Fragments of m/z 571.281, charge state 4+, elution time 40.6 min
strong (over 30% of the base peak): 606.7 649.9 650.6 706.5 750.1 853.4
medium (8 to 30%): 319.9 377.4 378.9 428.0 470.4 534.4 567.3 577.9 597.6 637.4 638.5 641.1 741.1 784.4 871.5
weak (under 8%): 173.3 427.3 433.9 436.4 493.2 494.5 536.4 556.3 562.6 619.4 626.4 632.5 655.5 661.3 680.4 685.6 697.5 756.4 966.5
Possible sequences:
1. NLHQSGFSLSGSQADDHVARR (0.99)
PTMs: none
Share of listed intensity explained: 65%
Backbone bonds with an ion: 11 of 20
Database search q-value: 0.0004
Observed mass: 2281.095 Da
Stretches of unproven order: N1-Q4, S5-G6, A14-D15, H17-R21
Matched peaks: 319.9 is y5²⁺; 377.4 is y6²⁺; 436.4 is b8²⁺; 470.4 is y8²⁺; 493.2 is b4; 534.4 is y9²⁺; 536.4 is b10²⁺; 577.9 is y10²⁺; 597.6 is y17³⁺ or y11-H2O²⁺; 606.7 is y11²⁺; 619.4 is b6-H2O; 637.4 is b6; 638.5 is y5; 649.9 is y12²⁺; 706.5 is y13²⁺; 741.1 is y14-H2O²⁺; 750.1 is y14²⁺; 784.4 is b7; 853.4 is b8-H2O; 871.5 is b8; 966.5 is b9-H2O

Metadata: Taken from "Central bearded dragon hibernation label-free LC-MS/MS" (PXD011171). The analysed material came from Pogona vitticeps. The digestion used trypsin. Instrument: Orbitrap Fusion Lumos. MS2 resolution: low (0.5 m/z tolerance).